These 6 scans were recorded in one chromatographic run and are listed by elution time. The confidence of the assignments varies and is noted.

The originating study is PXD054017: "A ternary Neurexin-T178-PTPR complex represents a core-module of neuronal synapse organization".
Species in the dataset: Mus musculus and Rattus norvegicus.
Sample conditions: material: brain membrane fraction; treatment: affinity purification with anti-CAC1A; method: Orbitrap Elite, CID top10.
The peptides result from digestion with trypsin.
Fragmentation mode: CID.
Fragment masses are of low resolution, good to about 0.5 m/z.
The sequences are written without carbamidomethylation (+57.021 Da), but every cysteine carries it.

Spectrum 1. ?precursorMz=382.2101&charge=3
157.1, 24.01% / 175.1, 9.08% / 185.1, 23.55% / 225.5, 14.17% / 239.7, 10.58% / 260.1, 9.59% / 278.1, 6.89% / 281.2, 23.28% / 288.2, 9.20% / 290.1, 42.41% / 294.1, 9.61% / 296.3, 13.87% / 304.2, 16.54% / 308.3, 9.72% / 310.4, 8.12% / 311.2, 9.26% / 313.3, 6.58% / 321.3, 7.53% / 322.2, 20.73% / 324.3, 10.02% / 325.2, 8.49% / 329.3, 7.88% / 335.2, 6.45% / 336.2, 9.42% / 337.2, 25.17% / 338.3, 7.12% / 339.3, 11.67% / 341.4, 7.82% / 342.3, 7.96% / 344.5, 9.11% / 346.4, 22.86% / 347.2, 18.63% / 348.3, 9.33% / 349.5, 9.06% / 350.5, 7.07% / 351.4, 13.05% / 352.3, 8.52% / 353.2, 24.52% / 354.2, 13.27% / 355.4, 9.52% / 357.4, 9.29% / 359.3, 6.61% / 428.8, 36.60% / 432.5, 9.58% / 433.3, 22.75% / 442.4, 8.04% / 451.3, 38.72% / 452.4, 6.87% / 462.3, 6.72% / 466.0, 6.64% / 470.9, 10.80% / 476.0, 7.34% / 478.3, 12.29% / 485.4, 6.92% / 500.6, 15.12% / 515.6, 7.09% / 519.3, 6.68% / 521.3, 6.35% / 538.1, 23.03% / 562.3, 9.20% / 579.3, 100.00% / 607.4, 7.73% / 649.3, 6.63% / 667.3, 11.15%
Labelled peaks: 175.1 y1 +R | 288.2 y2 +L | 538.1 y4 +YS | 667.3 y5 +E | 294.1 b2 +RH | 478.3 b4 +AL | 239.7 b4++ | 607.4 b5 +E | 304.2 b5++ | 157.1 y1-H2O | 649.3 y5-H2O | 337.2 a3
Match: RHALEYSLR
Confidence: possible

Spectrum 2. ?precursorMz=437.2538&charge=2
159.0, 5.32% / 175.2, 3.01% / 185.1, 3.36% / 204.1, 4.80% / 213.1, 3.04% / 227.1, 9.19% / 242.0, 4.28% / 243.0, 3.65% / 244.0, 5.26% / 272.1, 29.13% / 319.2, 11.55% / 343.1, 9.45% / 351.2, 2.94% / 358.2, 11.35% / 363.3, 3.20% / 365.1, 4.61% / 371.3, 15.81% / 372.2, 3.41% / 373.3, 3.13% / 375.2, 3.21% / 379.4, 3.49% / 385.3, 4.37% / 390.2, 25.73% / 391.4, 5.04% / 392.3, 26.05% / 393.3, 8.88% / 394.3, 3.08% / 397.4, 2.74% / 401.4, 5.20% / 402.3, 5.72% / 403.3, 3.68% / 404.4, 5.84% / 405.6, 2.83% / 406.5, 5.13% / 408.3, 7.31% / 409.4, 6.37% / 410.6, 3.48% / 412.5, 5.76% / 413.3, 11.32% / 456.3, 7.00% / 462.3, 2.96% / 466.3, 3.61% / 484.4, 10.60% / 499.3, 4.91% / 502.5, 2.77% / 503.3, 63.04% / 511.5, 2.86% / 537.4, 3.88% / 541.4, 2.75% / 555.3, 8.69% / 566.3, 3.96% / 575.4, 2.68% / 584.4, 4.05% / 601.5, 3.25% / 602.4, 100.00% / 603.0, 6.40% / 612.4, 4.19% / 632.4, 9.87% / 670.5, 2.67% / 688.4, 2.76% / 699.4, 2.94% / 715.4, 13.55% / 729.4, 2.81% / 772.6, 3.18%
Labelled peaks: none
Match: no confident match

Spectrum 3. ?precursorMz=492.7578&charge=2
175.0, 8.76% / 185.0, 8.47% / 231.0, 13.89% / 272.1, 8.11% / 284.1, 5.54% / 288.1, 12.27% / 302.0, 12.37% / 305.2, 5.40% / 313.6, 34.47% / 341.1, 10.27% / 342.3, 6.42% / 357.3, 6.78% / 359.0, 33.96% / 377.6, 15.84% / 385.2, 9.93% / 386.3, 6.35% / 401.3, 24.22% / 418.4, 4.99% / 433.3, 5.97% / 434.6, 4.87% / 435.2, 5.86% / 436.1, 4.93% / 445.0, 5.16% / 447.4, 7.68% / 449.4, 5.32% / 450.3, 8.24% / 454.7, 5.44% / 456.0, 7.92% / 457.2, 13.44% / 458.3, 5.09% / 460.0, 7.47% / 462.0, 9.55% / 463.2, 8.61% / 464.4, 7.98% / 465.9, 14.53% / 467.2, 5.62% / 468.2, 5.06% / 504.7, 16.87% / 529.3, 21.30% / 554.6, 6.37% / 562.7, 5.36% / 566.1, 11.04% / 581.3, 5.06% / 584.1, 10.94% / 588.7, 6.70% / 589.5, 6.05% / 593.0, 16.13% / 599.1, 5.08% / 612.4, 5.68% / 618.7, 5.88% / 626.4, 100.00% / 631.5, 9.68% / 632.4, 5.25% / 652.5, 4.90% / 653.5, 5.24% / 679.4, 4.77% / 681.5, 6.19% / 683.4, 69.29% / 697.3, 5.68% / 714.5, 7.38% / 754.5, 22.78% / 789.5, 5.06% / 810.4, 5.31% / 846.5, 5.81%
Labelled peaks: 175.0 y1 +R | 288.1 y2 +L | 401.3 y3 +L | 529.3 y5 +GA | 626.4 y6 +P | 313.6 y6++ | 683.4 y7 +G | 754.5 y8 +A | 377.6 y8++ | 435.2 y9++ +D | 231.0 b2 +DD | 302.0 b3 +A | 359.0 b4 +G | 584.1 b7 +PGA | 697.3 b8 +L | 810.4 b9 +L | 284.1 b3-H2O | 341.1 b4-H2O | 566.1 b7-H2O
Match: DDAGPGALLR
Confidence: confident
Elemental formula: C41H69N13O15
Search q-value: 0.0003
Order taken from the database: G6-A7

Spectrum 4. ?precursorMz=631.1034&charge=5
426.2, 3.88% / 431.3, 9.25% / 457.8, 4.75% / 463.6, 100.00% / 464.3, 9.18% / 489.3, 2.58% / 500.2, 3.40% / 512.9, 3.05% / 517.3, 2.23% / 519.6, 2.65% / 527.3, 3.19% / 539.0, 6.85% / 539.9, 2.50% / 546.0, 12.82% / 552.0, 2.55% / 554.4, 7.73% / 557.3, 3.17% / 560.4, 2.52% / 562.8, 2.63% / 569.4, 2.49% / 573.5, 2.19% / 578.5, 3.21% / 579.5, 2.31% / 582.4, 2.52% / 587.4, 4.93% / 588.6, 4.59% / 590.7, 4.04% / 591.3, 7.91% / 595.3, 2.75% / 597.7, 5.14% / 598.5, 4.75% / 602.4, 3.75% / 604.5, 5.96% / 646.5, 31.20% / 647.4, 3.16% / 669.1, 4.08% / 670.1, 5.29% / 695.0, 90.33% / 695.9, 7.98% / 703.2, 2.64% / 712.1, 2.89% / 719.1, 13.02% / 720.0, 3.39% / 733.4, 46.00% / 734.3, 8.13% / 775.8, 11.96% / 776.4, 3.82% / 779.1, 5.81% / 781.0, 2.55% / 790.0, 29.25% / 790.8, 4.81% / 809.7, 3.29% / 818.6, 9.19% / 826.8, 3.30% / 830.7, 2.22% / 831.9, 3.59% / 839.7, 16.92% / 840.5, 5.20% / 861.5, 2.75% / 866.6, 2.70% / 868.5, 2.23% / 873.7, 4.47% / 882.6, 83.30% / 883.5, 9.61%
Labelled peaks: 426.2 y4 | 861.5 y8 | 431.3 y8++ | 646.5 y12++ | 695.0 y13++ +P | 733.4 b14++ | 790.0 b15++ +L | 818.6 b16++ +G | 546.0 b16+++ | 882.6 b17++ +Q
Match: ATGEHASVHEYPGELGQPPGLYPSNHPPGR
Confidence: probable
Elemental formula: C139H203N41O44
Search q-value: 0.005
Order taken from the database: A1-E14, P19-Y22, P23-H26, P27-R30

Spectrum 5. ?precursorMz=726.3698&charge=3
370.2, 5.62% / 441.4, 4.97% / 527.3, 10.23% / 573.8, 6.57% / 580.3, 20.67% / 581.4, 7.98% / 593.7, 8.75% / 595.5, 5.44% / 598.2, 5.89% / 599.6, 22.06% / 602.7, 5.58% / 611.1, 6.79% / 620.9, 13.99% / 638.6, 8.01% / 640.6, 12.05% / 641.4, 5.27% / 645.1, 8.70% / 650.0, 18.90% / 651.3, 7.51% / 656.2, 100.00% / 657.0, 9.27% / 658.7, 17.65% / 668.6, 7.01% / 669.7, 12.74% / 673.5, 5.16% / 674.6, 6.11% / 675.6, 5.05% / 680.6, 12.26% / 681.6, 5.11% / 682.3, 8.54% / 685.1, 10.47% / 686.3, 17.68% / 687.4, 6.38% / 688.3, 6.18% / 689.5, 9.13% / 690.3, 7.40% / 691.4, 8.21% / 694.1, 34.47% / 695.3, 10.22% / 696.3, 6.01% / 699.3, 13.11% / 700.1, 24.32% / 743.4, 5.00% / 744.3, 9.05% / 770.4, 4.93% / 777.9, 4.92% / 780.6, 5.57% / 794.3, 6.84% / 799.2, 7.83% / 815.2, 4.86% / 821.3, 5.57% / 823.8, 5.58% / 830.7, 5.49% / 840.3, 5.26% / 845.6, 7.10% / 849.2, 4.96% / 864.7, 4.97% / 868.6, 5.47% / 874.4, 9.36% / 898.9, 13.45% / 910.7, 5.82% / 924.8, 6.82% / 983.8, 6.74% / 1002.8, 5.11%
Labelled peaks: none
Match: no reliable match

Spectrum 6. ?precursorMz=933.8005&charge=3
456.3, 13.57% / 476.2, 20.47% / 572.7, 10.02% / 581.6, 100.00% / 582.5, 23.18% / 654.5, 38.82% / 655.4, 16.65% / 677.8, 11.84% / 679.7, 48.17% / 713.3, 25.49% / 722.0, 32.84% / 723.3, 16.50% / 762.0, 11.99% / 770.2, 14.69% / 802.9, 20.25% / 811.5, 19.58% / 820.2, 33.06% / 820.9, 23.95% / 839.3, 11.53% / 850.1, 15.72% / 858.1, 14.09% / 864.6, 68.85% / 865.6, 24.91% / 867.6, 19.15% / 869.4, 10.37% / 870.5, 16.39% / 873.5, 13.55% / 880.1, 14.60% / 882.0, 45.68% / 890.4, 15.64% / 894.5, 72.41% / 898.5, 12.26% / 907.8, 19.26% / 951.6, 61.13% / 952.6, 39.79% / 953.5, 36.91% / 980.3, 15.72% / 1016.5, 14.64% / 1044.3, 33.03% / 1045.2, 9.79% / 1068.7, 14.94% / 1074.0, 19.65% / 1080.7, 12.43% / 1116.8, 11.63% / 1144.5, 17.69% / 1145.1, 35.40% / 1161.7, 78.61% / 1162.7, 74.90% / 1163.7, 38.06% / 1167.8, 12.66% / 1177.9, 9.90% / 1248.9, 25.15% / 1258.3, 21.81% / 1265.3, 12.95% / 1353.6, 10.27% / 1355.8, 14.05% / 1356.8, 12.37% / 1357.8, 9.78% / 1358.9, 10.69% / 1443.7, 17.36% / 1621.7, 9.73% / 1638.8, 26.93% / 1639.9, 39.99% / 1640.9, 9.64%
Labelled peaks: 456.3 y4 | 654.5 y6 +PT | 864.6 y8 +PL | 951.6 y9 +S | 1161.7 y11 +PI | 581.6 y11++ | 679.7 y13++ +PV | 723.3 y14++ +S | 1044.3 y20++ | 1144.5 y22++ +AE | 722.0 b15++ | 1638.8 b17 +PV | 820.2 b17++ | 858.1 y16-H2O++ | 1355.8 y27-H2O++ or b14 | 655.4 y6 13C | 865.6 y8 13C | 952.6 y9 13C
Match: ASGAPEAEGPLSCQSPVPISPLPTPSPR
Confidence: probable
Elemental formula: C121H195N33O41S
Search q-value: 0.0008
Order taken from the database: A1-E6, A7-E8, G9-Q14, P16-V17, P18-I19, P21-L22, P23-T24, P25-R28